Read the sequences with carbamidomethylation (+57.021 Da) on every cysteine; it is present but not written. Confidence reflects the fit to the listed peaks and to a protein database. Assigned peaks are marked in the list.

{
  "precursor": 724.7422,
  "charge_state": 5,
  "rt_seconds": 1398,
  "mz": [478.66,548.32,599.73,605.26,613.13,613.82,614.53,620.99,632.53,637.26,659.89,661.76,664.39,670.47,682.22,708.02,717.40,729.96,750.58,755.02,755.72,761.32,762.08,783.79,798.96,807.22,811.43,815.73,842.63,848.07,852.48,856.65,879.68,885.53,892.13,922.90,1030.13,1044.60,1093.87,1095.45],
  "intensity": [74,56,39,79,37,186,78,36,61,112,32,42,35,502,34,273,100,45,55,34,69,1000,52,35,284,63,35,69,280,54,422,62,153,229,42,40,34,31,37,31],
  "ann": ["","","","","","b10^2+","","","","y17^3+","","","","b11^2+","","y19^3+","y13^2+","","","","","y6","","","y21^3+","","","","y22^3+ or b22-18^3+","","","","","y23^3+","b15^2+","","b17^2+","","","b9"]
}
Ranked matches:
1. DVM(+15.99)QNHLLQMLCLVAM(+15.99)EKPASTNSDDVRDEK (confidence 75%)
2. DVMQNHLLQM(+15.99)LCLVAM(+15.99)EKPASTNSDDVRDEK (confidence 15%)
The peaks do not settle the modification site.
Protein: Glucose-6-phosphate 1-dehydrogenase (G6PD, P11413)
Taxon: Homo sapiens
Measured neutral mass: 3618.675 Da

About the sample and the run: Biological source: Homo sapiens. Cleaved with trypsin. For these measurements the instrument was LTQ Orbitrap and fragmentation was done by CID. Expect fragment mass errors of up to 0.5 m/z.